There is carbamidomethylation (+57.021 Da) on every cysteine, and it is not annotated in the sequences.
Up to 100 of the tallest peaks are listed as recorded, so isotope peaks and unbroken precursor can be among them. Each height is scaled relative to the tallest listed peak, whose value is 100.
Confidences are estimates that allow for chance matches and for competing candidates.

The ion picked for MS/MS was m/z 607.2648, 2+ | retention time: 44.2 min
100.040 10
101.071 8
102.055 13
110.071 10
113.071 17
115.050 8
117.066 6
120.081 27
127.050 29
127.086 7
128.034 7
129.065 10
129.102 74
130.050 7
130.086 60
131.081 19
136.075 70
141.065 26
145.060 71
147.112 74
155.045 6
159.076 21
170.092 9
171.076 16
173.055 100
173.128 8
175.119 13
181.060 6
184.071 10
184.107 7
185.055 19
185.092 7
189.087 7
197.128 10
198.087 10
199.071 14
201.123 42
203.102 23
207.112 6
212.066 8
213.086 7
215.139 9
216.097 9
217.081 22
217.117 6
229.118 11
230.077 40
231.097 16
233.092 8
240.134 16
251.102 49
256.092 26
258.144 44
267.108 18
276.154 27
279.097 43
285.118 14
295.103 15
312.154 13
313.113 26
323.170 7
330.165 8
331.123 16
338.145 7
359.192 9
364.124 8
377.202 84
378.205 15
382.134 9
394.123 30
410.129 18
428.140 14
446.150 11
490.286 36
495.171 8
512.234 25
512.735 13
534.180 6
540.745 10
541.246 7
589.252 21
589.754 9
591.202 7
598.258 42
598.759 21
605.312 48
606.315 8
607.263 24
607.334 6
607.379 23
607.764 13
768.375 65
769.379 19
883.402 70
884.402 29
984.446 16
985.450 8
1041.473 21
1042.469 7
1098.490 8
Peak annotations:
147.112	y1 +K
276.154	y2 +E
377.202	y3 +T
490.286	y4 +I
605.312	y5 +D
768.375	y6 +Y
883.402	y7 +D
984.446	y8 +T
1041.473	y9 +G
1098.490	y10 +G
173.055	b2 +N(+0.98)G
230.077	b3 +G
331.123	b4 +T
446.150	b5 +D
129.102	y1-H2O
130.086	y1-NH3
258.144	y2-H2O
359.192	y3-H2O
512.234	y9-H2O++
540.745	y10-H2O++
155.045	b2-H2O
212.066	b3-H2O
313.113	b4-H2O
428.140	b5-H2O
591.202	b6-H2O
145.060	a2
598.258	precursor-H2O++
607.263	precursor++
115.050	internal-GG
131.081	internal-GT-CO
141.065	internal-GT-H2O
159.076	internal-GT
189.087	internal-TD-CO
197.128	internal-IT-H2O
198.087	internal-GGT-H2O
199.071	internal-TD-H2O
201.123	internal-DI-CO
203.102	internal-TE-CO
213.086	internal-TE-H2O
215.139	internal-IT
216.097	internal-GGT
217.081	internal-TD
229.118	internal-DI
231.097	internal-TE
251.102	internal-DY-CO
279.097	internal-DY
312.154	internal-DIT-H2O
330.165	internal-DIT
394.123	internal-DYD
495.171	internal-TDYD
102.055	immonium E
136.075	immonium Y
378.205	y3 iso1
512.735	y9-H2O++ iso1
541.246	y10-H2O++ iso1
598.759	precursor-H2O++ iso1
606.315	y5 iso1
607.764	precursor++ iso1
769.379	y6 iso1
884.402	y7 iso1
985.450	y8 iso1
1042.469	y9 iso1
Top candidate: N(+0.98)GGTDYDITEK - 0.99
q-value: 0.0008
Organism: Brugia malayi
Precursor neutral mass: 1212.515 Da

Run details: Sample: Brugia malayi. The study maps N-linked glycosylation sites across the proteome of the filarial parasite Brugia malayi at three host stages: adult female worms, adult male worms and microfilariae. Tryptic peptides were deglycosylated with PNGase F in 18O water, either without enrichment (total) or after Fbs1-GYR enrichment of N-glycopeptides. Each stage sample was a pooled lysate analysed in technical triplicate. Proteins were proteolysed with trypsin. Recorded with HCD fragmentation (instrument: Q Exactive).